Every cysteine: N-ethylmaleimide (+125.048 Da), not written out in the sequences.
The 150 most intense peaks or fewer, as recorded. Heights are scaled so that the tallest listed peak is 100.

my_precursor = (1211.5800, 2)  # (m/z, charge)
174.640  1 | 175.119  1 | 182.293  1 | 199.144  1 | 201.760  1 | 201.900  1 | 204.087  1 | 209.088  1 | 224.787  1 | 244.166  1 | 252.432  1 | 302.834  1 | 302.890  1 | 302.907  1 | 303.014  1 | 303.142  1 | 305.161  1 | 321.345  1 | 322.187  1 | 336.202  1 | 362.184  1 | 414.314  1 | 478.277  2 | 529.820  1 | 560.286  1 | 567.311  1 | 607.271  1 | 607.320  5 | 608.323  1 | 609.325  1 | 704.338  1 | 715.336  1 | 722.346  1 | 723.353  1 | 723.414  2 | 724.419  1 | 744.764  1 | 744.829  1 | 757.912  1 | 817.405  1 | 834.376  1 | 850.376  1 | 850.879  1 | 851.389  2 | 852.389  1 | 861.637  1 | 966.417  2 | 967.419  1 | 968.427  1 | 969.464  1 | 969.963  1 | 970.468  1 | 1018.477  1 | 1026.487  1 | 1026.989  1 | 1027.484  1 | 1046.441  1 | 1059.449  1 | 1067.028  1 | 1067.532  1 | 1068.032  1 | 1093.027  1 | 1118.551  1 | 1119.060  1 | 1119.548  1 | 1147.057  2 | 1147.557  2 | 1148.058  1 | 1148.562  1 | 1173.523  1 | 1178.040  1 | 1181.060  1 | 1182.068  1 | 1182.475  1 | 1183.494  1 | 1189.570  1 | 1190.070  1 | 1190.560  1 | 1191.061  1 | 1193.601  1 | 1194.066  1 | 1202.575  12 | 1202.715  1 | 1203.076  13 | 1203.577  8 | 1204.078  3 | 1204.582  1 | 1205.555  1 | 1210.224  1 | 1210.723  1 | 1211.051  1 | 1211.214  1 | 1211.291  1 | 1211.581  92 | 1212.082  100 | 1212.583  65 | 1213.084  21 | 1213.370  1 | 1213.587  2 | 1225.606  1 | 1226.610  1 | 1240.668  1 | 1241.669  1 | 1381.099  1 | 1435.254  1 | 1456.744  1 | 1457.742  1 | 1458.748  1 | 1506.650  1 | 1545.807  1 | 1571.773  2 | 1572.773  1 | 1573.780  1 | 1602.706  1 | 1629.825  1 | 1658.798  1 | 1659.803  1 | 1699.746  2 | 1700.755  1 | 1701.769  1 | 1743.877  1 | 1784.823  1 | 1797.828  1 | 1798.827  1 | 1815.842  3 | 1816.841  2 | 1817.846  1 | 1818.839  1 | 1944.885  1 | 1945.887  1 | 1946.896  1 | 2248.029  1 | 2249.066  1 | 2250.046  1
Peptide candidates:
1) EGLAPVRPPPPETDDEDEGVFR (0.99)
PTMs: none
Explained intensity: 95%
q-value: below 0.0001
Species: Drosophila melanogaster
Neutral mass: 2421.145 Da
Order taken from the database: L3-A4, P5-V6, P8-E12, T13-D14, G19-V20
What each peak is:
1212.082 → precursor²⁺+i
1211.581 → precursor²⁺
1212.583 → precursor²⁺+2i
1213.084 → precursor²⁺+3i
1203.076 → precursor-H2O²⁺+i
1202.575 → precursor-H2O²⁺
1203.577 → precursor-H2O²⁺+2i
607.320 → y5
1204.078 → precursor-H2O²⁺+3i
1815.842 → b17
851.389 → y7
1816.841 → b17+i
1571.773 → b15
1147.057 → y21²⁺
966.417 → y8
478.277 → y4
1147.557 → y21²⁺+i
723.414 → b7
1699.746 → y15
1148.058 → y21²⁺+2i
608.323 → y5+i
1456.744 → b14
1700.755 → y15+i
1572.773 → b15+i
967.419 → y8+i
1457.742 → b14+i
175.119 → y1
1817.846 → b17+2i
852.389 → y7+i
1944.885 → b18
1148.562 → y21²⁺+3i
850.376 → y15²⁺
722.346 → y6
1573.780 → b15+2i
1701.769 → y15+2i
724.419 → b7+i
1240.668 → b12
1945.887 → b18+i
1458.748 → b14+2i
1241.669 → b12+i
850.879 → y15²⁺+i
1026.989 → y18²⁺+i
1797.828 → b17-H2O
1026.487 → y18²⁺
1946.896 → b18+2i
609.325 → y5+2i
723.353 → y6+i
1798.827 → b17-H2O+i
968.427 → y8+2i
1118.551 → y20²⁺
1818.839 → b17+3i
704.338 → y6-H2O
305.161 → y2-NH3
1119.060 → y20²⁺+i
322.187 → y2
2248.029 → b21
1027.484 → y18²⁺+2i
567.311 → b6

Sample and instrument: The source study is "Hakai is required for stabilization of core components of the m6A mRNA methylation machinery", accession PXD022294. Sampled organism(s): Drosophila melanogaster. Experimental condition: strain: S2R+; material: cells; genotype: control knockdown (lacZ dsRNA). Peptides were generated by digestion with trypsin. Instrument and fragmentation method: Q Exactive Plus, HCD.